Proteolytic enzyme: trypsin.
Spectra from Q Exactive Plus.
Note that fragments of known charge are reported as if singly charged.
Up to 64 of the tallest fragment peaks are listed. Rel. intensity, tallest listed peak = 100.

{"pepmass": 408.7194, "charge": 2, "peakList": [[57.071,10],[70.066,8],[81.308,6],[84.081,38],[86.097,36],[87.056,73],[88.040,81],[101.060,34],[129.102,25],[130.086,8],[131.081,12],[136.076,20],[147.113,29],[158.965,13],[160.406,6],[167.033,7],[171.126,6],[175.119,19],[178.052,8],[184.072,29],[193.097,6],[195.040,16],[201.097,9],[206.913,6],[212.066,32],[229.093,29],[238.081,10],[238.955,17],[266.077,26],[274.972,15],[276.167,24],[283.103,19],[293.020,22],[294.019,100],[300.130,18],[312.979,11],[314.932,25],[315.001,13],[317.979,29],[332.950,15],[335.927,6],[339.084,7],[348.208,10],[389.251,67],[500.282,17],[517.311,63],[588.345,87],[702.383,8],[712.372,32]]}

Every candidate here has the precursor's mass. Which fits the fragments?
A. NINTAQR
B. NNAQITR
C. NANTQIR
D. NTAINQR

Best fit: B

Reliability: 0.99
Peak assignments:
mz,ion
86.097,immonium L/I
87.056,a1
175.119,y1
201.097,a2
212.066,b2-NH3
229.093,b2
276.167,y2
283.103,b3-NH3
300.130,b3
389.251,y3
500.282,y4-NH3
517.311,y4
588.345,y5
702.383,y6